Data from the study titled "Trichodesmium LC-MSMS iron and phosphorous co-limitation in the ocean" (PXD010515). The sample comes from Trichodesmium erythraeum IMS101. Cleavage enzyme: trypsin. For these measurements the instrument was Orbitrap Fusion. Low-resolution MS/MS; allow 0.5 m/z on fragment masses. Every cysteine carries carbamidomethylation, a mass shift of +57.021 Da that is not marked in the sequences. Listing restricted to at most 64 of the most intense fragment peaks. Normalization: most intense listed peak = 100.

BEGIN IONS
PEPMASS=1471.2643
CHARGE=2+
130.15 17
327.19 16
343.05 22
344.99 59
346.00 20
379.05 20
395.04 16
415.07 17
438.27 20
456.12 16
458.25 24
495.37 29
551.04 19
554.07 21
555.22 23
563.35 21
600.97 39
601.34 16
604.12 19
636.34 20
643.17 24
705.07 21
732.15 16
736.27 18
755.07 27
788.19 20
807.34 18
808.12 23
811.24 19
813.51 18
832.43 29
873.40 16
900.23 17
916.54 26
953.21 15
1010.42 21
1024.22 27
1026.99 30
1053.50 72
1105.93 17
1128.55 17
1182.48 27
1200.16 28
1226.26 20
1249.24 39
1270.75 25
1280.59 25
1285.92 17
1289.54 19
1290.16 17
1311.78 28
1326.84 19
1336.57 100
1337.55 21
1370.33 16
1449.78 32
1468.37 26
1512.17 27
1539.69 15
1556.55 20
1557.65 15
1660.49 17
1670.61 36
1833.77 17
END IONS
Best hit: ISEQYEPVAAIAIGYPGEPEILPESLR
Probability correct: 0.60
Other contenders: something else - 0.40
Peak labels: y12 (1336.57) | y9 (1053.50) | y10 (1182.48) | b4 (458.25) | y12 M+1 (1337.55) | y14 (1556.55) | b5-NH3 (604.12) | y5 (601.34) | b6-H2O (732.15) | y14-NH3 (1539.69) | y14 M+1 (1557.65)